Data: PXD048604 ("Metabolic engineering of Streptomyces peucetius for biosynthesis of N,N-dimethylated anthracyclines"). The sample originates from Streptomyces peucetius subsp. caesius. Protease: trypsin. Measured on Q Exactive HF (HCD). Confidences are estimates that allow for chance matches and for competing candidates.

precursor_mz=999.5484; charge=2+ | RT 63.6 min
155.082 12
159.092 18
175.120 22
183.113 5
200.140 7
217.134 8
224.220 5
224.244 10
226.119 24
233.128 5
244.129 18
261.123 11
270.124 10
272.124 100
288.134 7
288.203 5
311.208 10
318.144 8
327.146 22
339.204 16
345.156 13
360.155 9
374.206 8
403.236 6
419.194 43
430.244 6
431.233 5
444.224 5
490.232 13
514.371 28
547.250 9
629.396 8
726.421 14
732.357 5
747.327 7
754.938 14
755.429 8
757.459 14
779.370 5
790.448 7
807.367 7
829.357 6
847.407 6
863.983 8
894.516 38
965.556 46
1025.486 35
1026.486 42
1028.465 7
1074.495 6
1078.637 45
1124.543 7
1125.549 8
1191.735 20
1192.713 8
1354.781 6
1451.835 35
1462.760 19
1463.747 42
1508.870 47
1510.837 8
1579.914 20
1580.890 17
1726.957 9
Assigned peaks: {"y1 +R": 175.120, "y2 +I": 288.203, "y4 +LL": 514.371, "y5 +D": 629.396, "y6 +Q": 757.459, "y7 +H": 894.516, "y8 +A": 965.556, "y9 +L": 1078.637, "y10 +L": 1191.735, "y11 +Y": 1354.781, "y12 +P": 1451.835, "y12++": 726.421, "y13 +G": 1508.870, "y13++": 754.938, "y14 +A": 1579.914, "y14++": 790.448, "y15 +F": 1726.957, "y15++": 863.983, "b2 +[+57.0215]-VD": 272.124, "b3 +F": 419.194, "b4 +A": 490.232, "b5 +G": 547.250, "b7 +PY": 807.367, "a2": 244.129, "a7": 779.370, "internal GP": 155.082, "internal AGP": 226.119, "internal PY-CO": 233.128, "internal PY": 261.123, "internal GPY": 318.144, "internal PYL": 374.206}
Suggested sequence: [+57.0215]-VDFAGPYLLAHQDLLIR
ID confidence: medium, 70%
Next best: something unlisted (very low, 30%)
Measured neutral mass: 1997.082 Da